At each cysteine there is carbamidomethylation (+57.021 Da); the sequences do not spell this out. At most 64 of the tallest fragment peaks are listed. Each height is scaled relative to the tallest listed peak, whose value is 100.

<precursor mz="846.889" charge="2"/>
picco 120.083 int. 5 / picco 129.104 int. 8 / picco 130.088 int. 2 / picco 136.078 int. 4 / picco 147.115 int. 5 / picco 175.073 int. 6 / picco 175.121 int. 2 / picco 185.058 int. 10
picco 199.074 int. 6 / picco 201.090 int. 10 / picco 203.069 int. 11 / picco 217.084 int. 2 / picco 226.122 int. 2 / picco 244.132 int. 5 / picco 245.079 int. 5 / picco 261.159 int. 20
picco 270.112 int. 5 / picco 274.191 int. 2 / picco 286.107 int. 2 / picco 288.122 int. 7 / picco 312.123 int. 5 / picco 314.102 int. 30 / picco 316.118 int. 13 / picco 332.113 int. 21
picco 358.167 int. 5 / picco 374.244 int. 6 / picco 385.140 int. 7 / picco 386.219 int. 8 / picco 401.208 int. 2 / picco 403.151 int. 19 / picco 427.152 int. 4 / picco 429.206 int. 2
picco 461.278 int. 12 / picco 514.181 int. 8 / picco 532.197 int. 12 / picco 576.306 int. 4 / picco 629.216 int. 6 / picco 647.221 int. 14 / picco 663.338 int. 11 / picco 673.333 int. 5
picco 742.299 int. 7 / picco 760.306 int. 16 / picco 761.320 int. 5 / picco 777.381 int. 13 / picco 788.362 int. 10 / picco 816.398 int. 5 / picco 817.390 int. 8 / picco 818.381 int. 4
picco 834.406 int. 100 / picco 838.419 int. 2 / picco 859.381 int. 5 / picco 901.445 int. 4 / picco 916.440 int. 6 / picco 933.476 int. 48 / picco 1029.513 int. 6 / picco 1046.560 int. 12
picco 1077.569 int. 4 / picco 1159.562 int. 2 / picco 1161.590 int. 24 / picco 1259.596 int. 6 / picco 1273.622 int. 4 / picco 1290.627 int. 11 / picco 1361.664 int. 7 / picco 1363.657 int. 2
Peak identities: 147.12: y1, 261.16: y2, 374.24: y3, 461.28: y4, 576.31: y5, 663.34: y6, 777.38: y7, 834.41: y8, 933.48: y9, 1046.56: y10, 1161.59: y11, 1290.63: y12, 1361.66: y13, 203.07: b2, 332.11: b3, 403.15: b4, 532.20: b5, 647.22: b6, 760.31: b7, 859.38: b8, 129.10: y1-H2O, 130.09: y1-NH3, 244.13: y2-NH3, 816.40: y8-H2O, 916.44: y9-NH3, 185.06: b2-H2O, 314.10: b3-H2O, 385.14: b4-H2O, 514.18: b5-H2O, 629.22: b6-H2O, 742.30: b7-H2O, 175.07: a2, 199.07: internal SE-H2O, 201.09: internal EA, 217.08: internal SE, 245.08: internal ED, 270.11: internal SEA-H2O, 288.12: internal SEA, 316.12: internal AED, 358.17: internal EDL, 429.21: internal AEDL
Match: DSEAEDLVGNSDSLNK
ID confidence: 99%
Not ruled out: -
Mods: none
Calculated monoisotopic mass: 1691.7486 Da
Cleavages seen: 14 of 15
Protein: Golgin subfamily A member 4 (GOLGA4, Q13439)
Position in protein: 121-136
Measured neutral mass: 1691.763 Da

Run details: The analysed material came from Homo sapiens. How were the ions fragmented? By HCD.